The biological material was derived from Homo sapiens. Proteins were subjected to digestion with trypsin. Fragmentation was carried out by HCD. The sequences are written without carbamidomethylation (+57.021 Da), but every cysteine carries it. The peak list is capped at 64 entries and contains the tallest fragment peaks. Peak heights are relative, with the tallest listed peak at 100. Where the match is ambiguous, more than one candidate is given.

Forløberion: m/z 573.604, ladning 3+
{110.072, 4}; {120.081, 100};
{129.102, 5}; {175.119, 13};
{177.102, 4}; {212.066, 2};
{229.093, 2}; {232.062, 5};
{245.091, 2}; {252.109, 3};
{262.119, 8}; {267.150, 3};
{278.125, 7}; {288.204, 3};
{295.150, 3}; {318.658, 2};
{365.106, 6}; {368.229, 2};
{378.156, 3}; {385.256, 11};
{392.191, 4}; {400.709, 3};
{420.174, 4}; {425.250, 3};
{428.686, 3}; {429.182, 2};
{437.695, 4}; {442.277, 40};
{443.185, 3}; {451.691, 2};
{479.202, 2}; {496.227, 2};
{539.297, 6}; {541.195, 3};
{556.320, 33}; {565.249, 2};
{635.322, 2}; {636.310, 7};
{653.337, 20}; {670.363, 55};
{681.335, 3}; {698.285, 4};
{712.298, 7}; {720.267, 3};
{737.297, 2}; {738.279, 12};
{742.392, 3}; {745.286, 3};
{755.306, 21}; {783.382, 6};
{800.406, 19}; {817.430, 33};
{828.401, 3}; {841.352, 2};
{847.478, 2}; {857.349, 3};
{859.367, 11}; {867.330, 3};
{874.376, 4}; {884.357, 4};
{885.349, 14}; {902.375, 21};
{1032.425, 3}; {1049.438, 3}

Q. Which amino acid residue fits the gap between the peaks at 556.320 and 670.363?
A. Gap 114.043: asparagine (N), residue mass 114.043.

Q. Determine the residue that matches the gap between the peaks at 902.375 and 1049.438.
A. Measured gap 147.063 versus residue mass 147.068: a match to phenylalanine (F).

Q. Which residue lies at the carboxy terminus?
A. Arginine, R.

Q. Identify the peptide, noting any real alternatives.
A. R(cit)HNSSDGFFNNGPLR 0.90; RHN(deam)SSDGFFNNGPLR 0.10

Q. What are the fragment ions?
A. y1 175.119 | y2 288.204 | y3 385.256 | y4 442.277 | y5 556.320 | y6 670.363 | y7 817.430 | b2 295.150 | b4 496.227 | b6 698.285 | b7 755.306 | b7++ 378.156 | b8 902.375 | b8++ 451.691 | b9 1049.438 | y3-NH3 368.229 | y4-NH3 425.250 | y5-NH3 539.297 | y6-NH3 653.337 | y7-NH3 800.406 | y7-NH3++ 400.709 | b2-NH3 278.125 | b4-NH3 479.202 | b5-H2O 565.249 | b7-H2O 737.297 | b7-NH3 738.279 | b8-H2O 884.357 | b8-NH3 885.349 | b9-NH3 1032.425 | a8 874.376 | internal NN 229.093 | internal HN 252.109 | internal FN 262.119 | immonium H 110.072 | immonium F 120.081

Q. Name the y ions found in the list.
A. y1, y2, y3, y4, y5, y6 and y7.

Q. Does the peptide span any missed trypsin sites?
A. No, none.

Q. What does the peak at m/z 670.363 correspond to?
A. The ion observed at m/z 670.363 is y6. It represents the last 6 residues (NNGPLR), charge 1+.